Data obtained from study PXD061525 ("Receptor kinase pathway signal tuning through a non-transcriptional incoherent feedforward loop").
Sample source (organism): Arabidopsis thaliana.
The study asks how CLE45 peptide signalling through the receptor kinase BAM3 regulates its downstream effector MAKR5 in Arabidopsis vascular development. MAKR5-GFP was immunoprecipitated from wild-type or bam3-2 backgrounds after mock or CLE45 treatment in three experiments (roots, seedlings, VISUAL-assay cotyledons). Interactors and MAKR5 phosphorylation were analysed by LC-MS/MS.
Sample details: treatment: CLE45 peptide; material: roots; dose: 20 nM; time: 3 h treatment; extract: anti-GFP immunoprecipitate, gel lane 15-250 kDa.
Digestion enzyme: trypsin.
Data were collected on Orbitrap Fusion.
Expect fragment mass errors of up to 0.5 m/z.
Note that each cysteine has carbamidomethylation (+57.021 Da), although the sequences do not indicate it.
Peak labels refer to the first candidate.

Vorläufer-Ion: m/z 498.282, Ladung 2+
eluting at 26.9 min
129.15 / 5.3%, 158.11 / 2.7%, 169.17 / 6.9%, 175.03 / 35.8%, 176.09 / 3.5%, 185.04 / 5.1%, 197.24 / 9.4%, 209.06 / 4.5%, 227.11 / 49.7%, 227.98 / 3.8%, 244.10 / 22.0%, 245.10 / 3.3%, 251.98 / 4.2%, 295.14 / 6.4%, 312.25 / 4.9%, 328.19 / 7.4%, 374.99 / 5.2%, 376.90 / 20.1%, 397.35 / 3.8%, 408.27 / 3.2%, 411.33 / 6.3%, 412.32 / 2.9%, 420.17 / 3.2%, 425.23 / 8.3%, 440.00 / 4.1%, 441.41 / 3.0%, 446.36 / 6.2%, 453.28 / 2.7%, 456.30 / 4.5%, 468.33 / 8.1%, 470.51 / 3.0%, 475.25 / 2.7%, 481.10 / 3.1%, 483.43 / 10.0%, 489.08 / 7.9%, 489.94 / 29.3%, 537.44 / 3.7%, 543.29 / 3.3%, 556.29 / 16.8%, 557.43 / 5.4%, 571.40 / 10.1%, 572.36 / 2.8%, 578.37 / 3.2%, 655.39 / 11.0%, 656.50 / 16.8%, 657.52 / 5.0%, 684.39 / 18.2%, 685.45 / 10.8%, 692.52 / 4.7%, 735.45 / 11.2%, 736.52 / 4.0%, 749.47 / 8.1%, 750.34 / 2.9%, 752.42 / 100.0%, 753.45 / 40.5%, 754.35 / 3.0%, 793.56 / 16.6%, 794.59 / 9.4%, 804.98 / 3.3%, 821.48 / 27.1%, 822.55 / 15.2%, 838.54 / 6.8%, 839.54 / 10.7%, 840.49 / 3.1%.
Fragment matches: 158.11 [y1-17]; 175.03 [y1]; 227.11 [b2-17]; 244.10 [b2]; 295.14 [y2-17]; 312.25 [y2]; 328.19 [y5(2+)]; 376.90 [y6(2+)]; 408.27 [y3-17]; 425.23 [y3]; 543.29 [a5]; 556.29 [y4]; 557.43 [y4+i]; 571.40 [b5]; 572.36 [b5+i]; 655.39 [y5]; 684.39 [b6]; 735.45 [y6-17]; 736.52 [y6-17+i]; 752.42 [y6]; 753.45 [y6+i]; 821.48 [b7]; 822.55 [b7+i]
Best match: SRPVMIHR
Estimated confidence: 99%
Theoretical neutral mass: 994.5495 Da | Share of listed intensity explained: 62% | Bond coverage: 6 of 7 | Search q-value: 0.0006